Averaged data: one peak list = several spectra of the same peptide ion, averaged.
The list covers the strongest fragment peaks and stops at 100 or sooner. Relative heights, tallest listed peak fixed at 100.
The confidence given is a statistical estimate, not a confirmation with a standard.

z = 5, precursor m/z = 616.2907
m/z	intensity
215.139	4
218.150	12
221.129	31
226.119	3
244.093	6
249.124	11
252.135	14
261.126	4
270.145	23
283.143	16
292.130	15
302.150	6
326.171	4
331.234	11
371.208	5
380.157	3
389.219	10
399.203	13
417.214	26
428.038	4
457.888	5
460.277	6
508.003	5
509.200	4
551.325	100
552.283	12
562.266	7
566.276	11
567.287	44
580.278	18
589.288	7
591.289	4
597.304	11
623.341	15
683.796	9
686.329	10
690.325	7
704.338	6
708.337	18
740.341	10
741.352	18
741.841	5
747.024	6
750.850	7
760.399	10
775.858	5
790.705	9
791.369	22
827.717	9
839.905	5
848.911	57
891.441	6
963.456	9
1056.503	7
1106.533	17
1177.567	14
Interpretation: PATFYQMQDNGKPVEGHASQMHYELAK
Confidence in the match: 99%
Other contenders: none found
Molecular formula: C135H201N37O42S2
Theoretical neutral mass: 3076.4171 Da
Share of listed intensity explained: 60%
Source protein: Lipopolysaccharide export system protein LptA (lptA, P0ADV1)
Stretches of unproven order: P1-T3, D9-K12, P13-V14, G16-H17, S19-Q20, A26-K27
Assignments: 218.150 y2; 221.129 TF-CO internal; 244.093 QD internal; 249.124 TF internal; 252.135 b3-H2O; 270.145 b3; 292.130 YQ internal; 326.171 PVE internal; 331.234 y3; 389.219 a4; 399.203 b4-H2O; 417.214 b4; 457.888 y12+++; 460.277 y4; 552.283 a5; 562.266 b5-H2O; 566.276 y15+++; 580.278 b5; 589.288 y10++; 591.289 PVEGHA internal; 623.341 y5; 686.329 y12++; 690.325 b6-H2O; 704.338 y19+++; 708.337 b6; 741.841 y13-H2O++; 747.024 y20+++; 750.850 y13++; 760.399 y6; 790.705 y21+++; 839.905 y15-H2O++; 848.911 y15++; 891.441 y7; 1106.533 y9; 1177.567 y10

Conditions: This sample is of Escherichia coli origin. Fragmentation was done with HCD.